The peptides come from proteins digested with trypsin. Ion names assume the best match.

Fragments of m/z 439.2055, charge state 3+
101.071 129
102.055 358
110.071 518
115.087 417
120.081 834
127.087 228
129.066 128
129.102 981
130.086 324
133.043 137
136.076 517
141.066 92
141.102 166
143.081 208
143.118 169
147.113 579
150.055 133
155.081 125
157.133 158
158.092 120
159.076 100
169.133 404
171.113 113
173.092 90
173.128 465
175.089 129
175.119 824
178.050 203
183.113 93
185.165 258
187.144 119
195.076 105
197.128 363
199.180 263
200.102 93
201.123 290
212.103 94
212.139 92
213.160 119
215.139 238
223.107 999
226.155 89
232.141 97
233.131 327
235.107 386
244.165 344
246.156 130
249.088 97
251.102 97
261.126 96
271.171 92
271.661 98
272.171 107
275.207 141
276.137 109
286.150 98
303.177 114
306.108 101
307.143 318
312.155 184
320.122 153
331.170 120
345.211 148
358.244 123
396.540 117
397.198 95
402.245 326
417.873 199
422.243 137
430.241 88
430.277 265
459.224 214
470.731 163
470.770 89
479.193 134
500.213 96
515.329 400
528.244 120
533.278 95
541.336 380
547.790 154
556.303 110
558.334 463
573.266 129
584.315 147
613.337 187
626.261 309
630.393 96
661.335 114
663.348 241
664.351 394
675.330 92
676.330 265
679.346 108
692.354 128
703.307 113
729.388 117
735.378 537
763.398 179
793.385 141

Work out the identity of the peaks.
147.113 y1 +K | 275.207 y2 +K | 422.243 y3 +M(+15.99) | 679.346 y5 +EQ | 793.385 y6 +N | 397.198 y6^2+ | 470.731 y7^2+ +F | 528.244 y8^2+ +D | 261.126 b2 +M(+15.99)L | 129.102 y1-H2O | 130.086 y1-NH3 | 358.244 y3-CH4SO | 533.278 y4-NH3 | 661.335 y5-H2O | 331.170 y5-H2O^2+ | 729.388 y6-CH4SO | 197.128 b2-CH4SO | 312.155 b3-CH4SO | 459.224 b4-CH4SO | 573.266 b5-CH4SO | 233.131 a2 | 417.873 precursor-CH4SO^3+ | 101.071 Imm-Q | 102.055 Imm-E | 120.081 Imm-F

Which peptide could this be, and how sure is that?
M(+15.99)LDFNEQM(+15.99)KK, very strong

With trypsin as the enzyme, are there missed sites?
missed=1; after K9.

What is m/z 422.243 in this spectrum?
m/z 422.243 is identified as y3, representing the last 3 residues (MKK), charge 1+.

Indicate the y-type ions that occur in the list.
y1, y2, y3, y5, y6, y7 and y8.